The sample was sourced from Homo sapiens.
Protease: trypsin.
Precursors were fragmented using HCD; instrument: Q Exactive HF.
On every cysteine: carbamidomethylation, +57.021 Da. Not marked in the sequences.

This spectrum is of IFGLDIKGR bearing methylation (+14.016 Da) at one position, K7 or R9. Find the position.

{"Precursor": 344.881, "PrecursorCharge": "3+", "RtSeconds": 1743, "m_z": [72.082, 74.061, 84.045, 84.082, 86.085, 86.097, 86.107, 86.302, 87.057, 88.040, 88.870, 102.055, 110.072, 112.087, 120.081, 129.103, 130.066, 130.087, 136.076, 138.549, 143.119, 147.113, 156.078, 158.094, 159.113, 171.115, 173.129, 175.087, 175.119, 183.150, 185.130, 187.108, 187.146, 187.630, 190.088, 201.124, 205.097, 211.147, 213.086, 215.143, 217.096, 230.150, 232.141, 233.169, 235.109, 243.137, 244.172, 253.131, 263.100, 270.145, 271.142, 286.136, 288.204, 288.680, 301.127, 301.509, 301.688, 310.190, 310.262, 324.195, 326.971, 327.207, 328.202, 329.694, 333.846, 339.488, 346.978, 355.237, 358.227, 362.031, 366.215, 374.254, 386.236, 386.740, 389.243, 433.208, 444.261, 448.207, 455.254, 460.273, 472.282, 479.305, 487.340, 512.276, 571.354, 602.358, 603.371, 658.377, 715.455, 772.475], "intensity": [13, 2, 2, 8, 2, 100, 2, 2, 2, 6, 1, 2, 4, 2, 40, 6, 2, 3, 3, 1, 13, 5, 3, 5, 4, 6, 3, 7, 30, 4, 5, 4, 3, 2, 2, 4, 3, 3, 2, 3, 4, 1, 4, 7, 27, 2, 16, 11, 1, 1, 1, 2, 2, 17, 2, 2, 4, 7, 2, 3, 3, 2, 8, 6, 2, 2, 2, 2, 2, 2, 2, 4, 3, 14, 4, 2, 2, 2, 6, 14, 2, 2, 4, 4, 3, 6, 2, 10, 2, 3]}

The site turns out to be K7: IFGLDIK(me)GR. Ion(s) y1 at 175.119 and y2 at 232.141: match for K7, no match for R9.

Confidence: 90%
Annotation:
175.119,y1
232.141,y2
374.254,y3
187.630,y3++
487.340,y4
244.172,y4++
602.358,y5
301.688,y5++
715.455,y6
358.227,y6++
772.475,y7
386.740,y7++
460.273,y8++
158.094,y1-NH3
233.169,a2
143.119,GL-CO internal
171.115,GL internal
205.097,FG internal
433.208,FGLD internal
86.097,L/I immonium
88.040,D immonium
112.087,R-NH3 immonium
120.081,F immonium